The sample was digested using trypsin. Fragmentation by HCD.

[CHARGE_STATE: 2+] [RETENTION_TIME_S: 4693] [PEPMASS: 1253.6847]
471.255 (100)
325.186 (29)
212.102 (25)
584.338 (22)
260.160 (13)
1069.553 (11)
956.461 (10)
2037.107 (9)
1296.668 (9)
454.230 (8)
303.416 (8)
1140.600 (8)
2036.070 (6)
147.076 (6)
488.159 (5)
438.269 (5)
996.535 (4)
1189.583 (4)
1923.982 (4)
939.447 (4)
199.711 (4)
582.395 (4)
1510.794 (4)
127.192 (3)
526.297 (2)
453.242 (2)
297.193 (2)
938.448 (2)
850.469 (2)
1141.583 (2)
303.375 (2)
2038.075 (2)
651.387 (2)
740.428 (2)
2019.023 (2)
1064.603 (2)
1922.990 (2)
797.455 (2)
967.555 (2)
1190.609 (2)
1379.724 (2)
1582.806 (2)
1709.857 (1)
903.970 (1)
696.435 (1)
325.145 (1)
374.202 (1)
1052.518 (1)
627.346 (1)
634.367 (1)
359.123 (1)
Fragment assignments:
ion	m/z
y1+ +Q	147.076
y2+ +I	260.160
y3+ +N	374.202
y4+ +P	471.255
y5+ +L	584.338
y7+ +GV	740.428
y8+ +G	797.455
y10+ +AQ	996.535
b3+ +NDE	359.123
b4+ +E	488.159
b8+	956.461
b9+ +L	1069.553
b10+ +A	1140.600
b12+ +GV	1296.668
b14+ +TI	1510.794
b19+	1922.990
b20+ +L	2036.070
y4-H2O+	453.242
y4-NH3+	454.230
b8-H2O+	938.448
b8-NH3+	939.447
b9-NH3+	1052.518
b13-H2O+	1379.724
b18-NH3++	903.970
int(PN)	212.102
int(LPN)	325.186
int(LPNI)	438.269
b19+ isotope	1923.982
Top hit: NDEELNKLLAGVTIAQGGVLPNIQ (99%)
Mods: none | Monoisotopic mass: 2505.3439 Da | Precursor error: +4.4 ppm | Cleavages seen: 14 of 23 | Protein match: Histone H2A (2, A0A2B4RZG4) | Protein positions: 89-112 | Cleavage: one end was not made by the enzyme | Residues whose order the peaks leave open: N1-E3, L5-L8, G11-V12, T13-I14, A15-Q16, G18-V19